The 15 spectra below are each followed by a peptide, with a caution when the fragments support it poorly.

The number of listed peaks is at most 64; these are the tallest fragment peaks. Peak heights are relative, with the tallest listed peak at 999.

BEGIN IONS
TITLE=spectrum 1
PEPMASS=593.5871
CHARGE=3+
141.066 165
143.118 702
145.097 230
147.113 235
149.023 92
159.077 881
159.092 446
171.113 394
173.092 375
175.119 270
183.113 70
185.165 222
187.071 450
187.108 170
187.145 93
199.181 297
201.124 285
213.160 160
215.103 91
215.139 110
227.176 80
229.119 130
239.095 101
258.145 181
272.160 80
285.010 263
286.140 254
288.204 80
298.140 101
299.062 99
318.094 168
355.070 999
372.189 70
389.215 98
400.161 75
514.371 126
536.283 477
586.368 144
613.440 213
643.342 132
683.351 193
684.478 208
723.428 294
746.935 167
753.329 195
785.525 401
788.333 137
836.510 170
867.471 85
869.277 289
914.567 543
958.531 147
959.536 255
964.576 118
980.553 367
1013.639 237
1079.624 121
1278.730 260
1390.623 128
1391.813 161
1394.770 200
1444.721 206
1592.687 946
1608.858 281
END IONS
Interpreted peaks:
147.11 → y1
159.08 → a2
187.07 → b2
258.15 → y2-NH3
318.09 → internal-SDD
372.19 → y3-NH3
389.22 → y3
536.28 → y4
683.35 → y5
753.33 → y12^2
788.33 → y13-NH3^2
869.28 → b8
1390.62 → y11
1592.69 → y13
Top hit: DASDDLDDLNFFNQK, carrying a sodium ion in place of a proton (+21.982 Da) at an undetermined site
Match confidence: 0.90
Close rivals: n/a
Organism: Mus musculus

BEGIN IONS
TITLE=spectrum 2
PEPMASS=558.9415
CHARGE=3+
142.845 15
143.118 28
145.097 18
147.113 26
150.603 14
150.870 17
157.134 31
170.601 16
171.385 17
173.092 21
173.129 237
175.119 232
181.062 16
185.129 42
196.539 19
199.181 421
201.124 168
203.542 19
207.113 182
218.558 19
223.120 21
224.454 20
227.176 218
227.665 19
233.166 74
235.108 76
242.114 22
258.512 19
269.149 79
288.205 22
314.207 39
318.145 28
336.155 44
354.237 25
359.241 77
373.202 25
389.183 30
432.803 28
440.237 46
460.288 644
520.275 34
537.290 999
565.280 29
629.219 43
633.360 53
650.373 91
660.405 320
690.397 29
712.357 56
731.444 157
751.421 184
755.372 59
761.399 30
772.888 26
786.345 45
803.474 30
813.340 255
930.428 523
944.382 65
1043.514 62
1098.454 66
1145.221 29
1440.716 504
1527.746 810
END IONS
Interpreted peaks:
145.10 → internal-AT-CO
157.13 → internal-IA-CO
173.09 → internal-AT
173.13 → internal-TV-CO
175.12 → y1
185.13 → internal-IA
201.12 → internal-TV
207.11 → a2
235.11 → b2
288.21 → y2
359.24 → y3
460.29 → y4
629.22 → b5
660.41 → y6
731.44 → y7
755.37 → y14-H2O^2
813.34 → b7
944.38 → b8
1098.45 → b10-H2O
1440.72 → y13
1527.75 → y14
Top hit: FSNEEIAMATVTALR plus a sodium ion in place of a proton (+21.982 Da), site not determined
Match confidence: 0.90
Close rivals: n/a

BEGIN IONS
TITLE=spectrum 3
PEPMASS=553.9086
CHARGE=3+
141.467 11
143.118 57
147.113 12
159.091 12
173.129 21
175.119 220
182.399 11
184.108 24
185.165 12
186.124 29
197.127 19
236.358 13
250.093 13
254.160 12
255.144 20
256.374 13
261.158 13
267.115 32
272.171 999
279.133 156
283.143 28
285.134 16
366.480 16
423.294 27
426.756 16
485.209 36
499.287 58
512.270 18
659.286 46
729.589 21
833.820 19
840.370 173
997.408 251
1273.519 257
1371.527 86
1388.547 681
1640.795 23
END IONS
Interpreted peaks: none
Top hit: none found

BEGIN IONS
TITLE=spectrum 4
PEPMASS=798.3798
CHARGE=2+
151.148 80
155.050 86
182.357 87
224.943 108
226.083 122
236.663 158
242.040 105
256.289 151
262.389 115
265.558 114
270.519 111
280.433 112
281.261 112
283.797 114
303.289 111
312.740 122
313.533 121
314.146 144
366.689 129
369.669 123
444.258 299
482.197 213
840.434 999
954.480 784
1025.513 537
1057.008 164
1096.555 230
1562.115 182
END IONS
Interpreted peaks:
226.08 → b2-H2O
314.15 → internal-AANG
444.26 → y4
482.20 → b4-H2O
840.43 → y8
954.48 → y9
1025.51 → y10
1096.56 → y11
Top hit: ENQQAANGPNQPSAR[Methyl]
Match confidence: 0.35
Close rivals: n/a

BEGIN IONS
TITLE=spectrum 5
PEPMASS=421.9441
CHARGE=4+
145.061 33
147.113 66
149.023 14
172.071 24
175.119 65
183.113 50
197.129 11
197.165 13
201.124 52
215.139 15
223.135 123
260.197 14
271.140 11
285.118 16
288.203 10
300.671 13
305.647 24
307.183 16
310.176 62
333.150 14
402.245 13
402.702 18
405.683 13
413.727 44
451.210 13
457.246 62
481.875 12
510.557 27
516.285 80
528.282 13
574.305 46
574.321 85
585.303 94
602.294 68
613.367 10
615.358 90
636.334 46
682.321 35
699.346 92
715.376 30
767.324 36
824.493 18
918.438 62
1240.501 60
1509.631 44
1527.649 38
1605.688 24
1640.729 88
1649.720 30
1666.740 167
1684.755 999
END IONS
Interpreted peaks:
175.12 → y1
223.14 → y3^2
402.70 → y6^2
451.21 → y7-NH3^2
481.88 → y12^3
574.31 → y4
767.32 → b7
918.44 → y7
1240.50 → b11
1684.76 → precursor
Top hit: LQSIGTENTEENRR + a calcium ion in place of two protons (+37.947 Da) (site open)
Match confidence: 0.40
Close rivals: n/a

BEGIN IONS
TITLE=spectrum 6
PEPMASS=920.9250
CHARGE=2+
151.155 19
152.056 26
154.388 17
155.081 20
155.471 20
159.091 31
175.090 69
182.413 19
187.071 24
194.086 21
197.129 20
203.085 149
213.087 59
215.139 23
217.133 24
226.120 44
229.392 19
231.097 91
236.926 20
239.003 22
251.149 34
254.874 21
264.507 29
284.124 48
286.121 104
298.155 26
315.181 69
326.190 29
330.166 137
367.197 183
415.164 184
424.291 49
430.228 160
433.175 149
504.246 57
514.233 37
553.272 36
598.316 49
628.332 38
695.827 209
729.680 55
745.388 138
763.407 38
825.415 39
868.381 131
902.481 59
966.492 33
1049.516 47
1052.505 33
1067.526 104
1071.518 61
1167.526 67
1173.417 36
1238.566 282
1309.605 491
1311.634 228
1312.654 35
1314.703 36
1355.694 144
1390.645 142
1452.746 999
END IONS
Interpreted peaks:
159.09 → Imm-W
175.09 → a2
187.07 → internal-AD
203.09 → b2
213.09 → internal-TE-H2O
231.10 → internal-TE
286.12 → b3-H2O
315.18 → internal-WK
330.17 → internal-TEV
367.20 → y3
415.16 → b4-H2O
433.18 → b4
514.23 → b5-H2O
553.27 → y4
868.38 → y7
1052.51 → y9
1167.53 → y10
1238.57 → y11
1309.61 → y12
Top hit: MATEVAADALGEEWKGY
Match confidence: 0.99
Close rivals: n/a
Explained intensity: 42% | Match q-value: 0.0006 | Organism: Mus musculus | Residues the ladder does not order: M1-A2, T3-E4, A9-L10, G11-E13, K15-Y17

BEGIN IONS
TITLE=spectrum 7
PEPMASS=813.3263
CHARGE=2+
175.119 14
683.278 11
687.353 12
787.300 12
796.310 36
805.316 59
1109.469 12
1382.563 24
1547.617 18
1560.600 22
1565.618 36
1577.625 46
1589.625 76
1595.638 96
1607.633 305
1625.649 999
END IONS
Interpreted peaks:
175.12 → y1
683.28 → y13-NH3^2
687.35 → y6
1109.47 → y10
1382.56 → y13
1625.65 → precursor
Top hit: NEGSESAPEGQAQQR, carrying a calcium ion in place of two protons (+37.947 Da) at an undetermined site
Match confidence: 0.40
Close rivals: n/a

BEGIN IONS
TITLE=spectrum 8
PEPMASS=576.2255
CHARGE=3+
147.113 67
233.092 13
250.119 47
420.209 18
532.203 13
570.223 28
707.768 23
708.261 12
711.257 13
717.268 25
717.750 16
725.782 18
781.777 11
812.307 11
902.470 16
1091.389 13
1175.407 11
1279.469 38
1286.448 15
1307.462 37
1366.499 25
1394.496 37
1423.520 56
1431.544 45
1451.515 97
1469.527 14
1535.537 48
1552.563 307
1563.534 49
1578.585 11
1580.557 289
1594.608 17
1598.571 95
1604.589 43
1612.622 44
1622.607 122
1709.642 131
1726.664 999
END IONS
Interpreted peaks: none
Top hit: unknown

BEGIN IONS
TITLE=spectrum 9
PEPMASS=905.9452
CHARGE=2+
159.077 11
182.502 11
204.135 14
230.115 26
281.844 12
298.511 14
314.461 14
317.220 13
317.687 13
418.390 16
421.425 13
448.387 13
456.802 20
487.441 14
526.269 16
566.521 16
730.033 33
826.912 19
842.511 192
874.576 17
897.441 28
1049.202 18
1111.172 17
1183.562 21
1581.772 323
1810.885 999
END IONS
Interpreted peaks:
159.08 → b2
204.14 → y2
230.12 → b3
317.22 → y3
826.91 → y17^2
897.44 → precursor-NH3^2
1183.56 → y12
1581.77 → y16
1810.89 → precursor
Top hit: SAAPSTLDSSSTAPAQLGK and a sodium ion in place of a proton (+21.982 Da), position not fixed by the fragments
Match confidence: 0.40
Close rivals: n/a

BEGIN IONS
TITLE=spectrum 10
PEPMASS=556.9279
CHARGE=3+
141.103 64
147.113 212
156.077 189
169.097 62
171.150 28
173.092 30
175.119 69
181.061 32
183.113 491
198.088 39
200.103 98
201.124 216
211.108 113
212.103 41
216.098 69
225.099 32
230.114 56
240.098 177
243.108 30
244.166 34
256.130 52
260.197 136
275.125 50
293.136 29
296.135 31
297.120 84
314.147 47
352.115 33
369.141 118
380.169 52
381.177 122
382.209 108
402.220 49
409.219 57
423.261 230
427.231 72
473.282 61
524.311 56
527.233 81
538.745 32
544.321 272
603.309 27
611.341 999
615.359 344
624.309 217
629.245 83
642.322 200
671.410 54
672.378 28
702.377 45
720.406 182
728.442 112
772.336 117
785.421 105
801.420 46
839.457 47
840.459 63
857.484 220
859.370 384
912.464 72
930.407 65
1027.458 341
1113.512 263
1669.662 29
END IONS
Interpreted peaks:
156.08 → y1
198.09 → internal-ASG-H2O
216.10 → internal-ASG
225.10 → b2-H2O
243.11 → b2
256.13 → internal-PAS
275.13 → y2-H2O
293.14 → y2
296.14 → b3-H2O
297.12 → b3-NH3
314.15 → b3
380.17 → y3
409.22 → b4-H2O
427.23 → b4
527.23 → y4
624.31 → b6-H2O
642.32 → b6
772.34 → y7
859.37 → y8
930.41 → y9
1027.46 → y10
Top hit: QNAISQPASGSTFSHH
Match confidence: 0.99
Close rivals: n/a
Explained intensity: 28% | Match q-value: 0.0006 | Residues the ladder does not order: Q1-N2, S5-Q6, G10-T12

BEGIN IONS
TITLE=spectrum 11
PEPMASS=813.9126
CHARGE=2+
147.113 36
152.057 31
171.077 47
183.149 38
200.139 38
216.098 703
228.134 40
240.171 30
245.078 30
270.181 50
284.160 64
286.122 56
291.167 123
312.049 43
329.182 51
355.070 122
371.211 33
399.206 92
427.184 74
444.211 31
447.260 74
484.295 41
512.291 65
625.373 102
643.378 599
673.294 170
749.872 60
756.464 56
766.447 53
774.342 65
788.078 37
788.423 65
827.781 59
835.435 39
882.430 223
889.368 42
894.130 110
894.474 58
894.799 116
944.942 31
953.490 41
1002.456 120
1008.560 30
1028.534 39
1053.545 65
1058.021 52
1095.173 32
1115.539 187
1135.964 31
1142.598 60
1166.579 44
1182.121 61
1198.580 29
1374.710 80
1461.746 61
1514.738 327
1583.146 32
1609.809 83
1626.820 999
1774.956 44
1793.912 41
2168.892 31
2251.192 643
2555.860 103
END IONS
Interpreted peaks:
183.15 → a2
240.17 → a3
371.21 → a4
399.21 → b4
484.30 → a5
512.29 → b5
625.37 → b6
673.29 → y6
774.34 → y7
889.37 → y8
1002.46 → y9
1115.54 → y10
1374.71 → b13
1461.75 → b14
1626.82 → precursor
Top hit: IPGMLIIDTPGHESF
Match confidence: 0.90
Close rivals: n/a
Explained intensity: 30% | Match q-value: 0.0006 | Organism: Mus musculus | Residues the ladder does not order: I1-M4, P10-E13

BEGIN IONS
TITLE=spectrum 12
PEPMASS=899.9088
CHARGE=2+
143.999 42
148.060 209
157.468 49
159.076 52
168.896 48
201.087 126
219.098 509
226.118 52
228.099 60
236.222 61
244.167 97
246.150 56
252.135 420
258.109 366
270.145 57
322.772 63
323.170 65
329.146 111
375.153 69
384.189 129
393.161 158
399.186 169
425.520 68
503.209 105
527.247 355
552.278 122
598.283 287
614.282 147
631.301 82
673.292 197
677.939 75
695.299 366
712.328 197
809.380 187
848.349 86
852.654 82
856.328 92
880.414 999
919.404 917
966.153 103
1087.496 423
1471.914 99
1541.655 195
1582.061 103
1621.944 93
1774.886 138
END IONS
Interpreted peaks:
148.06 → y1
159.08 → internal-SA
201.09 → y2-H2O
219.10 → y2
252.14 → internal-APT-H2O
258.11 → b3
270.15 → internal-APT
329.15 → b4
375.15 → y4-H2O
384.19 → internal-PTAN
393.16 → y4
399.19 → internal-EAPT
503.21 → y5-H2O
527.25 → b6
552.28 → internal-PTANPA
598.28 → b7
614.28 → internal-PATEQS
695.30 → b8-NH3
712.33 → b8
809.38 → b9
880.41 → b10
919.40 → y9
1087.50 → y11
Top hit: AGEAPTANPAPATEQSSAE
Match confidence: 0.75
Close rivals: n/a

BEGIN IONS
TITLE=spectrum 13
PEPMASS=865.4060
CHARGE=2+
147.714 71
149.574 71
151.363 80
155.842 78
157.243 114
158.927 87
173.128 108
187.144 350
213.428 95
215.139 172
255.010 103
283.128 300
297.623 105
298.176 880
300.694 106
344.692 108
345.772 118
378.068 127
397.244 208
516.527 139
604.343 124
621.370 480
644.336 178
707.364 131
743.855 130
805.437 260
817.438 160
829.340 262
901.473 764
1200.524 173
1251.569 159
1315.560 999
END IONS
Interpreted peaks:
187.14 → a2
215.14 → b2
283.13 → y2
298.18 → b3-H2O
397.24 → b4-H2O
829.34 → y8
901.47 → b8
1200.52 → y11
1315.56 → y12
Top hit: LTTVDSQRP[Oxidation]GGMTSTY
Match confidence: 0.50
Close rivals: LTTVDSQRPGGM[Oxidation]TSTY (0.40)
Same sequence; the site is what is uncertain.
Organism: Mus musculus

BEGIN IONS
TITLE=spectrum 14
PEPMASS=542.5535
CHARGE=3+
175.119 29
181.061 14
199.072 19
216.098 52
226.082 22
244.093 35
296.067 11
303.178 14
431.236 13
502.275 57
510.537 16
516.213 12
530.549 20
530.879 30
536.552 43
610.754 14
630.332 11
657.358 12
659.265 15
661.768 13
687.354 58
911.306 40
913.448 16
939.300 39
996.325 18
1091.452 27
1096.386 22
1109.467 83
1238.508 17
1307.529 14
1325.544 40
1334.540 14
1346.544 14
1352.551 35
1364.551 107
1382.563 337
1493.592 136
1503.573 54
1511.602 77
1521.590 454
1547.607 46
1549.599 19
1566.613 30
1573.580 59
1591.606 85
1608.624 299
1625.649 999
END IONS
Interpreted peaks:
175.12 → y1
216.10 → a2
226.08 → b2-H2O
244.09 → b2
303.18 → y2
431.24 → y3
502.28 → y4
536.55 → precursor-H2O^3
610.75 → y11-H2O^2
630.33 → y5
687.35 → y6
911.31 → a9
913.45 → y8
939.30 → b9
996.33 → b10
1238.51 → y11
1307.53 → y12-H2O
1325.54 → y12
1364.55 → y13-H2O
1382.56 → y13
1493.59 → y14-H2O
1511.60 → y14
1625.65 → precursor
Top hit: NEGSESAPEGQAQQR with a calcium ion in place of two protons (+37.947 Da) (unlocalised)
Match confidence: 0.90
Close rivals: n/a
Organism: Mus musculus

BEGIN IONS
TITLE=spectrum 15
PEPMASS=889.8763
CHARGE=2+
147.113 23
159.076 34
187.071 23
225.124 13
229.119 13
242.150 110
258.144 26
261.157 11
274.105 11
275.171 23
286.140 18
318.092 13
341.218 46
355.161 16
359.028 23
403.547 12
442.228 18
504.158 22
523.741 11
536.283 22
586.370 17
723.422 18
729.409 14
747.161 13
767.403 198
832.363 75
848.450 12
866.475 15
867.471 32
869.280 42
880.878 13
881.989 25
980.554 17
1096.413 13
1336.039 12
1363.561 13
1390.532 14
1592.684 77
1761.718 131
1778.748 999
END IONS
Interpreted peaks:
147.11 → y1
159.08 → a2
187.07 → b2
258.14 → y2-NH3
274.11 → b3
275.17 → y2
504.16 → b5
536.28 → y4
832.36 → y14^2
869.28 → b8
880.88 → precursor-H2O^2
1096.41 → b10
1390.53 → b12
1592.68 → y13
1778.75 → precursor
Top hit: DASDDLDDLNFFNQK + a sodium ion in place of a proton (+21.982 Da) (site open)
Match confidence: 0.90
Close rivals: n/a
Organism: Mus musculus

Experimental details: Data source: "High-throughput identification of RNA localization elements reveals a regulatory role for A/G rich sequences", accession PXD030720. The sample was sourced from Mus musculus. Proteins were cut into peptides with trypsin. The mass spectrometer was Q Exactive HF. Fragment peaks have been charge-reduced to 1+ wherever their charge could be determined.